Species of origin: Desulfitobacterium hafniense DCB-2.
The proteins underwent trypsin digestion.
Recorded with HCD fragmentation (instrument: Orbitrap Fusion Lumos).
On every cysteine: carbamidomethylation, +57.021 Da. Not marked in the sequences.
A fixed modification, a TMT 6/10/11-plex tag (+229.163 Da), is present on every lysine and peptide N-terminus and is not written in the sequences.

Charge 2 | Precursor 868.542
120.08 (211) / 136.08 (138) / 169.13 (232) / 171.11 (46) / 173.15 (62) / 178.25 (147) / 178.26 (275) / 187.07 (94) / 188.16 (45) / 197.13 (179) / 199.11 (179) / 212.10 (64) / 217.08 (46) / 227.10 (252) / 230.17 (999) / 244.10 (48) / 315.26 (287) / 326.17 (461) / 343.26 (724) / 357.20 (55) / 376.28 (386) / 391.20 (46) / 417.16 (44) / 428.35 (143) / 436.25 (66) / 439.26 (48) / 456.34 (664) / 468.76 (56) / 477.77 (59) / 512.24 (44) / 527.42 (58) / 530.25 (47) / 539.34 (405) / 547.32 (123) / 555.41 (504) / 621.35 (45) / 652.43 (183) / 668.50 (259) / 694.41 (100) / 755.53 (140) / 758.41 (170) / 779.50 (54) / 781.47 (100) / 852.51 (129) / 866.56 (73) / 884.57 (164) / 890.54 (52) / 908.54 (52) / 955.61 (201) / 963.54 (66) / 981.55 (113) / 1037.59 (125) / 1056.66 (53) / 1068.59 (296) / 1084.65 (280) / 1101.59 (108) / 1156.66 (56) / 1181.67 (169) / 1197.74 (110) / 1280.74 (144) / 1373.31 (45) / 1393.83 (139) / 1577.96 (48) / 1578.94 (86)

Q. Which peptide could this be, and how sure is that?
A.
1) LIVLSEAEIYK (confidence 99%)

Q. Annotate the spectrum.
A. imm Y at 136.08 | internal SE at 217.08 | cleaved tag at 230.17 | a1 at 315.26 | b1 at 343.26 | y1 at 376.28 | internal SEAE at 417.16 | a2 at 428.35 | b2 at 456.34 | a3 at 527.42 | y2 at 539.34 | b3 at 555.41 | y3 at 652.43 | b4 at 668.50 | b5 at 755.53 | y4 at 781.47 | y5 at 852.51 | b6-H2O at 866.56 | b6 at 884.57 | b7 at 955.61 | y6-H2O at 963.54 | y6 at 981.55 | a8 at 1056.66 | y7 at 1068.59 | b8 at 1084.65 | y8 at 1181.67 | b9 at 1197.74 | y9 at 1280.74 | y10 at 1393.83